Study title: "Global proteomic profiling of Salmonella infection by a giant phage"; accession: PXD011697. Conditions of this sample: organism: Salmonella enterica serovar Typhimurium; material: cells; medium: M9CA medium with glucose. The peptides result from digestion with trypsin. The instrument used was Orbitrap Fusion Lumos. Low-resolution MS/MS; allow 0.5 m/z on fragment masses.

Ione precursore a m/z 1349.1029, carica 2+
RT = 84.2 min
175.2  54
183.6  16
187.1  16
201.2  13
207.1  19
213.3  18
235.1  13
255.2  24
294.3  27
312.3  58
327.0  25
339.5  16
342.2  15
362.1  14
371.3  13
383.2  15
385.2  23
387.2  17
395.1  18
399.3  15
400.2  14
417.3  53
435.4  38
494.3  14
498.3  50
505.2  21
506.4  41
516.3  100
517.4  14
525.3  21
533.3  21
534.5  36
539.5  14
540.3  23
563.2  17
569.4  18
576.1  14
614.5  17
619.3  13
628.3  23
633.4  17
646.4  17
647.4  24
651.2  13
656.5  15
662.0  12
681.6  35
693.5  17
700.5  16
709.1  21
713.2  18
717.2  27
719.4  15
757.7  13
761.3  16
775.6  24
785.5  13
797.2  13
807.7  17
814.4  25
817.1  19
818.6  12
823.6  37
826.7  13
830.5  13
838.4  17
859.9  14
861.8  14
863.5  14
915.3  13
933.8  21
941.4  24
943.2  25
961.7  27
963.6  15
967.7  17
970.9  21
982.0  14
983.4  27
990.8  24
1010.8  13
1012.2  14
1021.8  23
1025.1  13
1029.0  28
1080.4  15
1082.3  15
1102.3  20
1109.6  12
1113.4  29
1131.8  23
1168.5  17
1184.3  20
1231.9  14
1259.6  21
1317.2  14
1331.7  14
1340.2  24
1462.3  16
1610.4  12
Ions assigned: 175.2 y(1), 312.3 y(2), 498.3 y(4), 569.4 y(5), 941.4 y(8), 1113.4 y(10), 859.9 y(17) 2+, 235.1 b(2), 435.4 b(4), 534.5 b(5), 647.4 b(6), 775.6 b(8), 417.3 b(4)-H2O, 516.3 b(5)-H2O, 700.5 b(7)-H2O, 207.1 a(2), 506.4 a(5), 1340.2 precursor-H2O 2+, 517.4 b(5)-H2O iso1
Best hit: SFISVIAGGFGTDGSSTGDDQEAGEHR
Assignment confidence: 0.99
PTMs: none; Chemical formula: C112H169N33O45; Theoretical neutral mass: 2696.1950 Da; Error: -1.4 ppm; Intensity explained: 31%; Bonds covered: 12 of 26; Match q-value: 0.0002; Observed mass: 2696.191 Da; Residues the ladder does not order: S1-F2, I3-S4, A7-G8, G9-F10, G11-T17, G18-D19, D20-E22, G24-E25